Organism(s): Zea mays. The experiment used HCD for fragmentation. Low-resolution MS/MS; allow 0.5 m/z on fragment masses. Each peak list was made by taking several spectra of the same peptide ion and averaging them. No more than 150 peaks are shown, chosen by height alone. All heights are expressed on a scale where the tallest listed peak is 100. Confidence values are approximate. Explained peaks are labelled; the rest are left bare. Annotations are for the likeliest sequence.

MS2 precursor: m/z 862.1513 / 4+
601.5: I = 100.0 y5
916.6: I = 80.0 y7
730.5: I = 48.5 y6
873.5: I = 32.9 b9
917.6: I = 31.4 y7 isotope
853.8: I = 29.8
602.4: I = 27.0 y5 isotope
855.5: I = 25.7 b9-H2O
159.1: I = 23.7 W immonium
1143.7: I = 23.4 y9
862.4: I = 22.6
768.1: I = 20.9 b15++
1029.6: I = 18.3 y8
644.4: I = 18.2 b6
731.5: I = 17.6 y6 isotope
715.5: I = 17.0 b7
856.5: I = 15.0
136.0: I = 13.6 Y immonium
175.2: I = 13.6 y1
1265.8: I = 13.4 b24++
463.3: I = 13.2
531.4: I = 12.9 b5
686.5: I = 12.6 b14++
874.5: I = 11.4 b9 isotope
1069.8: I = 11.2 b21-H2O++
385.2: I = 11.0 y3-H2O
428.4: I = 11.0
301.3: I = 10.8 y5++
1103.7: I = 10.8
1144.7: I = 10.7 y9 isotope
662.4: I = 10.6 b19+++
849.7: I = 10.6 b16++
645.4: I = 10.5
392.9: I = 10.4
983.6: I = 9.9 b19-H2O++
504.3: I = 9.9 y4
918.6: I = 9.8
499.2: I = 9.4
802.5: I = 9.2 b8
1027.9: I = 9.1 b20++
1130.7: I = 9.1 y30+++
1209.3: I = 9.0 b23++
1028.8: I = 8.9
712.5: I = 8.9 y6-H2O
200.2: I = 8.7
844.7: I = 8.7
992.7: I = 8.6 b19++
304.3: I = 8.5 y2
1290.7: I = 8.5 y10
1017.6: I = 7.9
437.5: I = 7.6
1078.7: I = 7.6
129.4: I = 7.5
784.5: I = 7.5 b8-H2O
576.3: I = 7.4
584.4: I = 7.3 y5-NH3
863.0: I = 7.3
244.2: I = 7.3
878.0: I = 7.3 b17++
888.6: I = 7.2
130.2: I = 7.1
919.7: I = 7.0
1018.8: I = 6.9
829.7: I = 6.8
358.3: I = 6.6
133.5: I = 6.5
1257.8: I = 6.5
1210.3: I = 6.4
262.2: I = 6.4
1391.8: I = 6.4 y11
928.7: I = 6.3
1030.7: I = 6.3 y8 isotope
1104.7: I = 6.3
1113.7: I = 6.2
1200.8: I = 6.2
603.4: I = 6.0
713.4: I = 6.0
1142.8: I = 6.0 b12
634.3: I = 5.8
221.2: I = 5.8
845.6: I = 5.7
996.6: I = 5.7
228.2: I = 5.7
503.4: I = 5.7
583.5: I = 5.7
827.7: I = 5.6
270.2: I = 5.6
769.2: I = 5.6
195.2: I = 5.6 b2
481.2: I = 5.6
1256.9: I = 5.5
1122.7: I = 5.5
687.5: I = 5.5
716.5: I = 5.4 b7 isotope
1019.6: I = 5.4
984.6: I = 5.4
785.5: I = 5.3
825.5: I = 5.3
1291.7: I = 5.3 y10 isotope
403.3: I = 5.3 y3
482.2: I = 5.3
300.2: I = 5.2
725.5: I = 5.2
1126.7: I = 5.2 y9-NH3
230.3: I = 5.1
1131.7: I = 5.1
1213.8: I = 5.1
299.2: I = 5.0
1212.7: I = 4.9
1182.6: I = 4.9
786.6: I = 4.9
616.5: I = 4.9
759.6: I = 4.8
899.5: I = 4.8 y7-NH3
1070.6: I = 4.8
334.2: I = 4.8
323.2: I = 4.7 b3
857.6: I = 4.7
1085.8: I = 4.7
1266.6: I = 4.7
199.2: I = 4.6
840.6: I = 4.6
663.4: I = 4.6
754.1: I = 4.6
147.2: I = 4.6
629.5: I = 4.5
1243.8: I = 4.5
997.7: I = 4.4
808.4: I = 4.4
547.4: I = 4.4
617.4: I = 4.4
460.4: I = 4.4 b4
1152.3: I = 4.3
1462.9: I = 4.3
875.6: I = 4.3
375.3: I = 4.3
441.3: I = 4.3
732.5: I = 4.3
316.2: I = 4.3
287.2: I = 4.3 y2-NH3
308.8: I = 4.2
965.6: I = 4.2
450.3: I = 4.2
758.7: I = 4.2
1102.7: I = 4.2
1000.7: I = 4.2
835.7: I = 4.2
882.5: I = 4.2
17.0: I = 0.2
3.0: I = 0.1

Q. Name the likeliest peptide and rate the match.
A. GHQHAIASAPGDDNYYGTQATFNLWEPTVER
Est. probability: 0.99

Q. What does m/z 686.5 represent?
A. The ion b14++ accounts for m/z 686.5: the first 14 residues (GHQHAIASAPGDDN), charge 2+.

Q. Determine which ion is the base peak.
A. The ion y5 gives the peak at m/z 601.5; it corresponds to the last 5 residues (PTVER), charge 1+.

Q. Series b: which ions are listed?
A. b2, b3, b4, b5, b6, b7, b8, b9, b12, b14, b15, b16, b17, b19, b20, b23 and b24.